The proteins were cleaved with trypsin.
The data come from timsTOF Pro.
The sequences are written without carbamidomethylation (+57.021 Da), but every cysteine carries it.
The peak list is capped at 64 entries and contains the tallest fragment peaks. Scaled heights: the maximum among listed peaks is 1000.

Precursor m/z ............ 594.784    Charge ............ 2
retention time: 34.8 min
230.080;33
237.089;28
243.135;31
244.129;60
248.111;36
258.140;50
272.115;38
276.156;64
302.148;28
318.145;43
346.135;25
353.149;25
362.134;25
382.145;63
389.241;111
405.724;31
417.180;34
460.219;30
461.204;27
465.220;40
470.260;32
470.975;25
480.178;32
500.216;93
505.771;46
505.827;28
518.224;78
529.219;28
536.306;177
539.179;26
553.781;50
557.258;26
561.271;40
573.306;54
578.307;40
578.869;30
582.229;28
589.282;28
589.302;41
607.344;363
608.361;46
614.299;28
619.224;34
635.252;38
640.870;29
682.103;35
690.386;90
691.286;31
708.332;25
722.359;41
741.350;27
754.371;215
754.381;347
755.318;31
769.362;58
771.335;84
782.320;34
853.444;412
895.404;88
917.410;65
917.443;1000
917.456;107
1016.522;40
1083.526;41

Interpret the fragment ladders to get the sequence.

The precursor has m/z 594.784 and charge 2+, which gives a neutral mass of 1187.553 Da.

Starting from water plus a proton (19.018), the y series reads from the C-terminus:
y2 276.156: +257.138 = a gap that may be E + K, or R + T (this step gives no order)
y3 389.241: +113.085 = L/I
y4 536.306: +147.065 = F
y5 607.344: +71.038 = A
y6 754.381: +147.037 = M(+15.99)
y7 917.443: +163.062 = Y
y8 1016.522: +99.079 = V
Step from the last y ion to MH+: 172.04 = a gap that may be D + G (this step gives no order)

The steps fix <172.04>VYM(+15.99)AFL<257.138>, where a mass stands for residues that they leave open. L is written for L/I.

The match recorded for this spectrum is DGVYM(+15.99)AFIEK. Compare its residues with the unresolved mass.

- DG: calculated 172.048, observed 172.04
- EK: calculated 257.138, observed 257.138
Peptide mass: 1187.553 Da (calculated).

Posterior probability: 0.99
Peaks accounted for: 276.156 [y2] | 389.241 [y3] | 536.306 [y4] | 607.344 [y5] | 754.381 [y6] | 917.443 [y7] | 1016.522 [y8] | 582.229 [b5] | 258.140 [y2-H2O] | 690.386 [y6-CH4SO] | 853.444 [y7-CH4SO] | 417.180 [b4-H2O] | 518.224 [b5-CH4SO] | 635.252 [b6-H2O] | 782.320 [b7-H2O] | 895.404 [b8-H2O] | 244.129 [a3] | 243.135 [int(IE)] | 382.145 [int(YM(+15.99)A)]